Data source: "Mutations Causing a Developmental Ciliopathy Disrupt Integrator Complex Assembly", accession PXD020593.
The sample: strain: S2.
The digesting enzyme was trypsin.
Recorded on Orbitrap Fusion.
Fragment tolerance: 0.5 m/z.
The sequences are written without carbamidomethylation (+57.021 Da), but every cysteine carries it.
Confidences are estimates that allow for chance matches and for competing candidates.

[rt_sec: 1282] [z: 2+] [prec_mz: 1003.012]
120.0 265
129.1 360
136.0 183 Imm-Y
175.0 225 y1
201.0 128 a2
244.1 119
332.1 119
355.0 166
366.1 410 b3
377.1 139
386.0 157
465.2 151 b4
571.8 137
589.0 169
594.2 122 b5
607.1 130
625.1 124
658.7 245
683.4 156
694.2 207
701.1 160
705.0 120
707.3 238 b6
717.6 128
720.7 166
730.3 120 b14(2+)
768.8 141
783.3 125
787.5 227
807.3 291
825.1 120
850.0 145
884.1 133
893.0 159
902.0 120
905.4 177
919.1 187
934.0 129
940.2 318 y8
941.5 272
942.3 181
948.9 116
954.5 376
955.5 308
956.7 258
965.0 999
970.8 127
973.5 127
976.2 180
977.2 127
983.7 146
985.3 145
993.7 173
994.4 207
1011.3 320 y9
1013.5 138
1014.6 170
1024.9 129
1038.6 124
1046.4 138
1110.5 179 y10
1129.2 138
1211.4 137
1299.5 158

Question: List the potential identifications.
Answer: DLHVEISTVAPPAEAYHR - 0.99